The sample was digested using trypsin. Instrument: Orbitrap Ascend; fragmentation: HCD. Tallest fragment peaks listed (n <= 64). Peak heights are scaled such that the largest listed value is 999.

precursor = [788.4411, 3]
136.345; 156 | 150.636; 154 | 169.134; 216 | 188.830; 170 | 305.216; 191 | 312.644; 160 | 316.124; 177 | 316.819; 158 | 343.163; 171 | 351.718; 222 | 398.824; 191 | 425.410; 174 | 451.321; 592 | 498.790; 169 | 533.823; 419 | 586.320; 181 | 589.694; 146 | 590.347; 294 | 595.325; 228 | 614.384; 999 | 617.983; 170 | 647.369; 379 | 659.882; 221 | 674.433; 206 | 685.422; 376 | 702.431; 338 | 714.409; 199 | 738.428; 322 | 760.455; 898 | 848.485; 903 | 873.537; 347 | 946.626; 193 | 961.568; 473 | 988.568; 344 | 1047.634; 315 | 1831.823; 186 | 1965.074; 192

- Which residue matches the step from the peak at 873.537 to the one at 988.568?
  The gap amounts to 115.031; the matching residue is aspartate (D) at residue mass 115.027.

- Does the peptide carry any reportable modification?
  Yes. To be listed: a TMTpro tag on the N-terminus and a TMTpro tag on K17.

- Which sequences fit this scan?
    (tmtpro)-GEVGLLDNSGGVIYAYK(tmtpro) [secure]

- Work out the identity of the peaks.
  {"cleaved tag": 305.216, "NSGG internal": 316.124, "LDN internal": 343.163, "y1": 451.321, "b3": 590.347, "y2": 614.384, "b4": 647.369, "y3": 685.422, "b5": 760.455, "y4": 848.485, "b6": 873.537, "y5": 961.568, "b7": 988.568}